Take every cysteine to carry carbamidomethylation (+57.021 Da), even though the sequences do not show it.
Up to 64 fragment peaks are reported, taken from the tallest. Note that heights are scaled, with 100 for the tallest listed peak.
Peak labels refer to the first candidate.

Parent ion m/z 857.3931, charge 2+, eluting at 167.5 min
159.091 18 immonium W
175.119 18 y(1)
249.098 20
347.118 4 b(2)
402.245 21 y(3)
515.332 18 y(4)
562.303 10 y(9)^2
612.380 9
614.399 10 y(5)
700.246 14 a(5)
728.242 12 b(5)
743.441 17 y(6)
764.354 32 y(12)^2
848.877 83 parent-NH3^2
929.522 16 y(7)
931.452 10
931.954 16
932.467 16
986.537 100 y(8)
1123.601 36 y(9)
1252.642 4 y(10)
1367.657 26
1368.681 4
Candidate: WCDEHGWEVILNR
ID confidence: very high
Molecular formula: C76H108N22O22S; Precursor error: -0.7 ppm; Explained intensity: 80%; Bonds covered: 11 of 12; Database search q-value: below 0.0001; Source protein: Glutathione-dependent thiol reductase (yffB, Q88MP0); Organism: Pseudomonas putida; Order not fixed by the main ion series: L11-N12

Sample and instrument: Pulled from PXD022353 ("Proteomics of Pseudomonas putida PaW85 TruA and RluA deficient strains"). Species of origin: Pseudomonas putida KT2440. The sample: strain: PaW85 (KT2440 isogenic); material: whole cells; genotype: wild type; medium: M9 glucose + casamino acids; time: mid-log phase. Enzyme: trypsin. Instrument of acquisition: LTQ Orbitrap XL.